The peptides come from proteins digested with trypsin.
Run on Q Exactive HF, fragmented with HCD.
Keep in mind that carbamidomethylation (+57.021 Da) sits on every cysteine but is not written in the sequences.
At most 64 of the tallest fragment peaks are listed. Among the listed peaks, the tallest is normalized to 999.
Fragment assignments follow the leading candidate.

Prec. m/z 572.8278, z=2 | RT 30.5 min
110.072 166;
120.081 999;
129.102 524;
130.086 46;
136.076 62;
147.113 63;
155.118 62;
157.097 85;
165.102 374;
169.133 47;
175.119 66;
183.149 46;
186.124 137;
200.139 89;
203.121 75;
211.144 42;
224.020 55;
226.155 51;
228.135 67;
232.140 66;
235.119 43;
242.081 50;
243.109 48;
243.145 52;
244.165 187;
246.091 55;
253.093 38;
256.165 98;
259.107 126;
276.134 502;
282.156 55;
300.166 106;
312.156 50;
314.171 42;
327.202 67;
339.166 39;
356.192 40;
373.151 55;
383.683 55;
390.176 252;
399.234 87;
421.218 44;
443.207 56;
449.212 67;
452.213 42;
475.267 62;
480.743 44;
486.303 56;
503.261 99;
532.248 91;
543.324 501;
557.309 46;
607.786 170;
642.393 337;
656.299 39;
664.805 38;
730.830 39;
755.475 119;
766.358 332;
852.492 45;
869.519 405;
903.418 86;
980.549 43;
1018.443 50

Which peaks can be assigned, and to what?
147.113 → y_1 +K
244.165 → y_2 +P
486.303 → y_5 +GGK
543.324 → y_6 +G
642.393 → y_7 +V
755.475 → y_8 +L
869.519 → y_9 +N
276.134 → b_2 +FQ
390.176 → b_3 +N
503.261 → b_4 +L
129.102 → y_1-H2O
130.086 → y_1-NH3
226.155 → y_2-H2O
852.492 → y_9-NH3
259.107 → b_2-NH3
373.151 → b_3-NH3
475.267 → a_4
186.124 → internal-GK
200.139 → internal-NL-CO
228.135 → internal-NL
243.109 → internal-QN
243.145 → internal-GGK
300.166 → internal-GGGK
327.202 → internal-NLV
356.192 → internal-QNL
120.081 → imm. F

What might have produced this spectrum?
FQNLVGGGKPK
Estimated probability: 99%
Other contenders: none
Likely interfering peptide: GVVMNPVDHPHGGGEGR/3 at m/z 572.27, with b_2 157.097, y_1 175.119, y_2 232.140, b_3 256.165, y_6 532.248, y_8 766.358, y_9 903.418, y_10 1018.443